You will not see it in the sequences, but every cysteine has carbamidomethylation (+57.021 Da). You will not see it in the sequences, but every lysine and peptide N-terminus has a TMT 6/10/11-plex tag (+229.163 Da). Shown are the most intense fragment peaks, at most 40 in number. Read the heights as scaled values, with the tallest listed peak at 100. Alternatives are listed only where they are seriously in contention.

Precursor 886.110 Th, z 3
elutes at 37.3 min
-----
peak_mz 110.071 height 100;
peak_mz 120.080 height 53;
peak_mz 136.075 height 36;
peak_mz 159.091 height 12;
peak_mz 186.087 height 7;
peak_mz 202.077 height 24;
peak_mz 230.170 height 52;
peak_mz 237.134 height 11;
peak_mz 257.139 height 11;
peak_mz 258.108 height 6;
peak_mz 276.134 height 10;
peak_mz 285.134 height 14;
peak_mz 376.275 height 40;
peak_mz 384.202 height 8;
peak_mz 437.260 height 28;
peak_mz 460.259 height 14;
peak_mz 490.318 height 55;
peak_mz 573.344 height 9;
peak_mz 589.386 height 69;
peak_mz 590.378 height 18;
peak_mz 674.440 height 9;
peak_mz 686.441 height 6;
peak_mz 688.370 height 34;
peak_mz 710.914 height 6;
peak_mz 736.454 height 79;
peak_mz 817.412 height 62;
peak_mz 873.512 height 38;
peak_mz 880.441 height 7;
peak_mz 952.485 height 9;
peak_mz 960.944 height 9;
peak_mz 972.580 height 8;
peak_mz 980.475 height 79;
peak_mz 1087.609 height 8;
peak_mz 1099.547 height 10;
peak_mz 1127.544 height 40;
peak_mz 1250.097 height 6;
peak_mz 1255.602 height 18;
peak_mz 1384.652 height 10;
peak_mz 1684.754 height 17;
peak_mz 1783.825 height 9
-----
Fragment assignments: 110.071: imm(H), 980.475: b6, 736.454: y4, 589.386: y3, 817.412: b5, 490.318: y2, 120.080: imm(F), 230.170: intact tag, 376.275: y1, 1127.544: b7, 873.512: y5, 136.075: imm(Y), 688.370: b4, 437.260: y5(2+), 1255.602: b8, 1684.754: b12, 460.259: b2, 285.134: HF internal, 257.139: HF-CO internal, 237.134: VH internal, 276.134: FQ internal, 1099.547: a7, 960.944: b14(2+), 573.344: b3, 1783.825: b13, 952.485: a6, 384.202: VHF internal, 1087.609: y7, 972.580: y6, 880.441: prec-NH3(3+)
First choice: TELDEYFQQN[Deamidated]ADVHFVNK, 45% / TELDEYFQQ[Deamidated]NADVHFVNK, 40% / none of these, 15%
The doubt is over which residue is modified.

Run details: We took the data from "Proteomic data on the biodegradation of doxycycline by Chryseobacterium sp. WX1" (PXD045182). Derived from Chryseobacterium sp. P567. Recorded for this sample: strain: WX1; material: cells; time: 24 h; medium: doxycycline degradation medium. The proteins had been digested by trypsin. Recorded with HCD fragmentation (instrument: Orbitrap Exploris 480).